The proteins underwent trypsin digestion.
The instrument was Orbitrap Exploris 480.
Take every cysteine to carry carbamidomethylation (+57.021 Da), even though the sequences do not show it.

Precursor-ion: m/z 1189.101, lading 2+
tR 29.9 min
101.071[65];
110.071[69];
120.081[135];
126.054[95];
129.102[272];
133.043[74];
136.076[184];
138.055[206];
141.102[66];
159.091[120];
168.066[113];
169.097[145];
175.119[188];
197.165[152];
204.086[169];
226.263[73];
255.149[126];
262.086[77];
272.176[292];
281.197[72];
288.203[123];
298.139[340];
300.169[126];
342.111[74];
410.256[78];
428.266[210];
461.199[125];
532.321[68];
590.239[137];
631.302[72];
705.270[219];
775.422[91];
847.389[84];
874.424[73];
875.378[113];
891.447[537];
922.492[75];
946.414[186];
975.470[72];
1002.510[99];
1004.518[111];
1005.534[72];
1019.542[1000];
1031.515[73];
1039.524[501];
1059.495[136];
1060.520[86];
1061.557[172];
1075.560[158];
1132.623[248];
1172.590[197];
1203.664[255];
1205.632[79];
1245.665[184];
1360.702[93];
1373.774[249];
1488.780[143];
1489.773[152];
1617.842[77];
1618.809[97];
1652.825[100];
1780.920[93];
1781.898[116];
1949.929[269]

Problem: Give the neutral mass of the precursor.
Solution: 2376.187 Da. Working: subtract the proton mass 1.00728 from the m/z, then multiply by 2.

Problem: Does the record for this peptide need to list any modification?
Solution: Modifications to report: none.

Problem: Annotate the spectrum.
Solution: y4 532.321 | y6 +GW 775.422 | y7 +F 922.492 | y8 +P 1019.542 | y9 +L 1132.623 | y10 +A 1203.664 | y12 +GL 1373.774 | y14 +ED 1617.842 | y15 +Y 1780.920 | y18++ +PAE 1039.524 | b2 +WL 300.169 | y1-H2O 129.102 | y8-NH3 1002.510 | a2 272.176 | int PAE 298.139 | int PAEYED 705.270 | Imm-Q 101.071 | Imm-F 120.081 | Imm-Y 136.076 | Imm-W 159.091

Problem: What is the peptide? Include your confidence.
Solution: WLPAEYEDGLALPFGWTQRK
Conf.: 99%
Not ruled out: -

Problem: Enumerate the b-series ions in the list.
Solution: b2.

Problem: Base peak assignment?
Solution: Ion y8 is the peak at m/z 1019.542: the last 8 residues (PFGWTQRK), charge 1+.

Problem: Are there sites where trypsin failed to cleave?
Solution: Missed after R19; count 1.

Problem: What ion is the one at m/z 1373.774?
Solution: You are looking at y12 at m/z 1373.774, which corresponds to the last 12 residues (GLALPFGWTQRK), charge 1+.